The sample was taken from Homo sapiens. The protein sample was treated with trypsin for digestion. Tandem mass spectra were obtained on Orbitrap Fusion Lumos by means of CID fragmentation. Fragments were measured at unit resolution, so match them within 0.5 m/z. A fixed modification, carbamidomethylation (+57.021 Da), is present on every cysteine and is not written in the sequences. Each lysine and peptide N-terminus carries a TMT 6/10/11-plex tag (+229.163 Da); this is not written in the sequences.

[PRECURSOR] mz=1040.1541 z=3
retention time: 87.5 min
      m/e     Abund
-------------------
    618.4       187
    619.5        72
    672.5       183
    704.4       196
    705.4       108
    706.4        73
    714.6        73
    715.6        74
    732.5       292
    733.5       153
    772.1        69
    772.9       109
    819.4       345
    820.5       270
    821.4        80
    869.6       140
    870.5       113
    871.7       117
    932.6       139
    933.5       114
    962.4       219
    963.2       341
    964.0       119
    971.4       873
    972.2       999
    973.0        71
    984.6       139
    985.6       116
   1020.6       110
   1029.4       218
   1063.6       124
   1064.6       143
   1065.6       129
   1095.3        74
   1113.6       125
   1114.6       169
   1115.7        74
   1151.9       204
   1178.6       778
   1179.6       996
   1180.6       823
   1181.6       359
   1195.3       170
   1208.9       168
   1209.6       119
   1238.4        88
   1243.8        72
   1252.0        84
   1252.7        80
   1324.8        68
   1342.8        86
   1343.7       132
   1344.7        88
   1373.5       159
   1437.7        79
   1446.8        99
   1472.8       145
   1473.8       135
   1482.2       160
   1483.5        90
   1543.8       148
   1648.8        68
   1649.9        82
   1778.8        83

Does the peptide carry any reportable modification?
None.

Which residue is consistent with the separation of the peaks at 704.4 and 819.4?
The residue mass of aspartate (D) is 115.0, which matches the gap of 115.0.

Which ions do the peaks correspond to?
971.4 y16(2+)
1178.6 b9
819.4 b6
732.5 y5
704.4 b5
618.4 y4
733.5 y5 iso1
869.6 y6
984.6 y7
932.6 b7
1113.6 y8
1063.6 b8
705.4 b5 iso1
1342.8 y10
715.6 y5-NH3
714.6 y5-H2O
619.5 y4 iso1
772.1 y12(2+)
1324.8 y10-H2O

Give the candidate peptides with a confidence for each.
GCAADDIMDPTSLAETQEDHNGGQK
Chance of being right: 99%

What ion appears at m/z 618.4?
Ion: y4. m/z: 618.4. Corresponds to the last 4 residues (GGQK), charge 1+.

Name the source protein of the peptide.
Integrin beta-2 (ITGB2, P05107), residues 72 to 96.

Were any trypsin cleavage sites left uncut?
No missed cleavages.

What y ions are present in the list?
y4, y5, y6, y7, y8, y10, y12 and y16.